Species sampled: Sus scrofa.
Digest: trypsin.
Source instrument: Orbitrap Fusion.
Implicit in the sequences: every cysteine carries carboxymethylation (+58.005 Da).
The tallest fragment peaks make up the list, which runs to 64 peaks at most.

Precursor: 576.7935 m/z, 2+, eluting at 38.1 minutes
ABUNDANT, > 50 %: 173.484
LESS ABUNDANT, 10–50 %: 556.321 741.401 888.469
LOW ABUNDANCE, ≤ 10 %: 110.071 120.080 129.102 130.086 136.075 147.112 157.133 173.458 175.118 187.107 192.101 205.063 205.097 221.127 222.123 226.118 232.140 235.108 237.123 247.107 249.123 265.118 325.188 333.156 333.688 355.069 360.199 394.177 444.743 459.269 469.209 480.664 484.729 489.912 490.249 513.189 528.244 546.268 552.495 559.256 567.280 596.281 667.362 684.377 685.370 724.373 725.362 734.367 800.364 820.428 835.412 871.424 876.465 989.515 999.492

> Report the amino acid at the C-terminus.
It is arginine (R).

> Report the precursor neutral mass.
It comes to 1151.572 Da, via (m/z − 1.00728) × 2.

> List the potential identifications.
YTFGQPVQGR - 99%

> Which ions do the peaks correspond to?
immonium F at 120.080; immonium Y at 136.075; y1 at 175.118; internal-FG at 205.097; internal-TF-CO at 221.127; internal-QP at 226.118; y2 at 232.140; a2 at 237.123; b2-H2O at 247.107; internal-TF at 249.123; b2 at 265.118; internal-QPV at 325.188; internal-FGQ at 333.156; y3 at 360.199; b3-H2O at 394.177; y8++ at 444.743; y4 at 459.269; b4 at 469.209; y5 at 556.321; y6 at 684.377; y7-NH3 at 724.373; y7 at 741.401; y8 at 888.469; y9 at 989.515

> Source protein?
OVOS protein (A0A8D0UBA5), residues 241 to 250; it is shared, with other genes numbering 12.

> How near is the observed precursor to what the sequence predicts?
The calculated m/z comes out at 576.7935, for an error of +0.1 ppm.

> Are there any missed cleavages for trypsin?
There are none.

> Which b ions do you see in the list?
b2 and b4.